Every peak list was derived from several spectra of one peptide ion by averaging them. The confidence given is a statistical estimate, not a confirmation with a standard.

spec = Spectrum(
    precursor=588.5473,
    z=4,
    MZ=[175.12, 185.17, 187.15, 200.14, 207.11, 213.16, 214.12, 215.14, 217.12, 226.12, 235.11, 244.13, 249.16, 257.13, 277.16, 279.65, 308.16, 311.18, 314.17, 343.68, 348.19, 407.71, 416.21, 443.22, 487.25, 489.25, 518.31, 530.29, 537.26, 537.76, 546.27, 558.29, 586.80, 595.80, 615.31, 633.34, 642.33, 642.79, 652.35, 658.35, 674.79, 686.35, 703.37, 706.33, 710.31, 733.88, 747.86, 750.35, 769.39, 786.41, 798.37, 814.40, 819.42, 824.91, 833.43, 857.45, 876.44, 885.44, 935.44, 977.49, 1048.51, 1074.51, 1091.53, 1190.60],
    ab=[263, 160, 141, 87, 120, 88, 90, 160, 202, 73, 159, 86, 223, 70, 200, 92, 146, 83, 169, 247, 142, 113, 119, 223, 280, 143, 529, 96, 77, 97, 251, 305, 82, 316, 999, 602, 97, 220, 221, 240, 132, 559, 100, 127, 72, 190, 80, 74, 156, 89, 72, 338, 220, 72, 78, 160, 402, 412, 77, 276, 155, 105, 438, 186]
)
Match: RMQAAGAQAYLVNTGWN[Deamidated]GTGKR [99%]
Explained intensity: 84% | Bond coverage: 16 of 21 | Organism: Escherichia coli
Peak labels:
* 175.12 = y1
* 185.17 = int LV-CO
* 207.11 = int AY-CO
* 213.16 = int LV
* 214.12 = int VN
* 235.11 = int AY
* 244.13 = b4++
* 249.16 = int YL-CO
* 257.13 = int GAQ
* 277.16 = int YL
* 279.65 = b5++
* 308.16 = b6++
* 343.68 = b7++
* 348.19 = int AYL
* 407.71 = b8++
* 416.21 = b3
* 443.22 = b9++
* 487.25 = b4
* 489.25 = y9++
* 518.31 = y5
* 530.29 = a5
* 537.26 = y10-H2O++
* 537.76 = y10-NH3++
* 546.27 = y10++
* 558.29 = b5
* 586.80 = y11-H2O++
* 595.80 = y11++
* 615.31 = b6
* 633.34 = y6
* 652.35 = y12++
* 658.35 = a7
* 686.35 = b7
* 733.88 = y13++
* 769.39 = y14++
* 786.41 = a8
* 814.40 = b8
* 819.42 = y7
* 824.91 = y15-NH3++
* 833.43 = y15++
* 857.45 = a9
* 876.44 = y8
* 885.44 = b9
* 977.49 = y9
* 1048.51 = b10
* 1074.51 = y10-NH3
* 1091.53 = y10
* 1190.60 = y11

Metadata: The material is from Escherichia coli. Acquired with HCD fragmentation.